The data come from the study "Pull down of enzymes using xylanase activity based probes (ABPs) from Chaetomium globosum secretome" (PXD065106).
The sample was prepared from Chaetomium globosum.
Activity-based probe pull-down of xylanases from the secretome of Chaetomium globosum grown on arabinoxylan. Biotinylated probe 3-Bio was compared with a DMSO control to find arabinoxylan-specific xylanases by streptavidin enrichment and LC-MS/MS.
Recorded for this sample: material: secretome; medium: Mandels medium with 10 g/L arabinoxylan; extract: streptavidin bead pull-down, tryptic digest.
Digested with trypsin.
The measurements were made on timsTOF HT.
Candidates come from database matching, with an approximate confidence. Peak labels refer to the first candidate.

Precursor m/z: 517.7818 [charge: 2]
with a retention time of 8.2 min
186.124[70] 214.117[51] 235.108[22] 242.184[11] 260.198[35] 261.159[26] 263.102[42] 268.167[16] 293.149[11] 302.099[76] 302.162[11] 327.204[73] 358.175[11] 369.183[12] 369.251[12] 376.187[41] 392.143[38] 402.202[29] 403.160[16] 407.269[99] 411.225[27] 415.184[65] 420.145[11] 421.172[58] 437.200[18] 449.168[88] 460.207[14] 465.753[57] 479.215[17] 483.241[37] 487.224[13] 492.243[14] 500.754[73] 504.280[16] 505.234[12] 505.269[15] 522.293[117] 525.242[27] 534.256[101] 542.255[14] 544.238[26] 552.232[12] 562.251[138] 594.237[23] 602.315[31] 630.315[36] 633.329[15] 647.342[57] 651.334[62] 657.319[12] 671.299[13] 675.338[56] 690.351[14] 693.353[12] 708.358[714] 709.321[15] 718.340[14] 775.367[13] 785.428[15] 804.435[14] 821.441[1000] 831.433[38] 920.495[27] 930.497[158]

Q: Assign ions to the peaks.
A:
ion	m/z
a2	186.124
b2	214.117
internal-DF-CO	235.108
y2-H2O	242.184
y2	260.198
internal-FL	261.159
internal-DF	263.102
internal-GED	302.099
b3	327.204
internal-DFL	376.187
internal-EDF	392.143
y3	407.269
y7^2	411.225
internal-LGED	415.184
internal-GEDF	449.168
y4-H2O	504.280
internal-EDFL	505.234
y4-NH3	505.269
y4	522.293
y5-H2O	633.329
y5	651.334
y6-H2O	690.351
y6	708.358
b7	775.367
y7	821.441

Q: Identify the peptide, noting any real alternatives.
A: NVLGEDFLK [99%]

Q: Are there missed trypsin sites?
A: None.